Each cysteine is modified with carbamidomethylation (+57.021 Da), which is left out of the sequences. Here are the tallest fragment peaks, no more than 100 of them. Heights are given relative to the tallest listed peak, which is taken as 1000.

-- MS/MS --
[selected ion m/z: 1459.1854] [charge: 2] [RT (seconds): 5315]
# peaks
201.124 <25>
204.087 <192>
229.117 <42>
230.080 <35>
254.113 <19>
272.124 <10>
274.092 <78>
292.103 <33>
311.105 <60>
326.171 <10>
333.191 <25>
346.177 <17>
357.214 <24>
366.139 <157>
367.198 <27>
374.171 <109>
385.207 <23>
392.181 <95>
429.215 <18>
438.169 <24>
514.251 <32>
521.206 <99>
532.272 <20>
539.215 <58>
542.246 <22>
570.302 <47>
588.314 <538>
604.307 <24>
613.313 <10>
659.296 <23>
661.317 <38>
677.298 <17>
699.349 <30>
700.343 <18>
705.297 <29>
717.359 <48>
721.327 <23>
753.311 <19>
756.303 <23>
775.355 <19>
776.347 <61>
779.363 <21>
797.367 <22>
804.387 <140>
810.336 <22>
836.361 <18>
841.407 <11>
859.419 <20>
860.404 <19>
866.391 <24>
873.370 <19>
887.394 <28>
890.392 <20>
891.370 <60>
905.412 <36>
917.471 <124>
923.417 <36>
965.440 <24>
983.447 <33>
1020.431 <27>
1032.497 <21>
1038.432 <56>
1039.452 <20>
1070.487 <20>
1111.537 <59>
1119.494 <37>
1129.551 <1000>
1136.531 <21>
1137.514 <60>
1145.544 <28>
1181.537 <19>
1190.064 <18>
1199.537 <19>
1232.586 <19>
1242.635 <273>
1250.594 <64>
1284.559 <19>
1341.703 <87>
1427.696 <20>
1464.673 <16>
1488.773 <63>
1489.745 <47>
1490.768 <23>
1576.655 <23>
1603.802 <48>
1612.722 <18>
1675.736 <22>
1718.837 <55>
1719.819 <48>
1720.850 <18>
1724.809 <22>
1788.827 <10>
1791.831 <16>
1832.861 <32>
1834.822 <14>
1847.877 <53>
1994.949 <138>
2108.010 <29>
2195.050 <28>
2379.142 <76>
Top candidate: EVYM(ox)PSSIFQ(deam)DDFVIPDISEPGTWK
Confidence: almost certain, 98%
Modifications: oxidation on M4 and deamidation on Q10; Elemental formula: C134H193N27O44S; Precursor mass error: +5.0 ppm; Backbone bonds with an ion: 19 of 24; Order taken from the database: E1-V2, P5-S6, P21-T23, W24-K25
Peaks accounted for:
y10: 1129.551
y5: 588.314
y11: 1242.635
y7: 804.387
y17: 1994.949
y8: 917.471
b3-H2O: 374.171
b4-H2O: 521.206
b3: 392.181
y12: 1341.703
y21: 2379.142
y13: 1488.773
int. YM(ox): 311.105
y10-H2O: 1111.537
b4: 539.215
y15: 1718.837
y16: 1847.877
y6: 717.359
y14: 1603.802
y5-H2O: 570.302
b2: 229.117
int. PSSIFQ(deam): 661.317
b8-H2O: 905.412
b8: 923.417
y6-H2O: 699.349
b6-H2O: 705.297
y18: 2108.010
y19: 2195.050
a2: 201.124
y2: 333.191
int. PSSI: 385.207
b13: 1576.655
b7: 810.336
int. PDISE: 542.246
b15-CH4SO: 1724.809
b14: 1675.736
y9: 1032.497
b8-CH4SO: 859.419
b9: 1070.487
b10: 1199.537
int. PSS-H2O: 254.113
y21²⁺: 1190.064
int. IPD: 326.171
int. PSS: 272.124

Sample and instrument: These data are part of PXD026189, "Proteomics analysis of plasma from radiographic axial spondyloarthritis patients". Organism of origin: Homo sapiens. Digest: trypsin. The instrument used was Q Exactive HF.